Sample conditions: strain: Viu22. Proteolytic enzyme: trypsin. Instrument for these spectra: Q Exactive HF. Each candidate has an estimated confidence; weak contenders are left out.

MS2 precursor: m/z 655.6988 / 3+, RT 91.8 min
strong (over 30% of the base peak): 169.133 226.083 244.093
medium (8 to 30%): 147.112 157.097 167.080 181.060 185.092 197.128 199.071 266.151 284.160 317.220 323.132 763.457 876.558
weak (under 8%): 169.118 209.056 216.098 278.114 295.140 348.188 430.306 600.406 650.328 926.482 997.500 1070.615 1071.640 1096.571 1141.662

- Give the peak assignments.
  147.112 [y1 +K]; 317.220 [y3 +GL]; 430.306 [y4 +I]; 600.406 [y6 +AV]; 763.457 [y7 +Y]; 876.558 [y8 +I]; 1070.615 [y10 +GH]; 1141.662 [y11 +A]; 244.093 [b2 +EN]; 226.083 [b2-H2O]; 323.132 [b3-H2O]; 216.098 [a2]; 266.151 [int(VPS-H2O)]; 284.160 [int(VPS)]; 348.188 [int(IYA)]

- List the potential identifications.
  ENPVPSVTAGHIYAVIGLK - 0.99

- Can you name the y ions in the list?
  y1, y3, y4, y6, y7, y8, y10 and y11.

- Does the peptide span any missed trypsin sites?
  It has none.

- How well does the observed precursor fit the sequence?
  Taking 655.6983 as the calculated m/z, the error equals +0.7 ppm.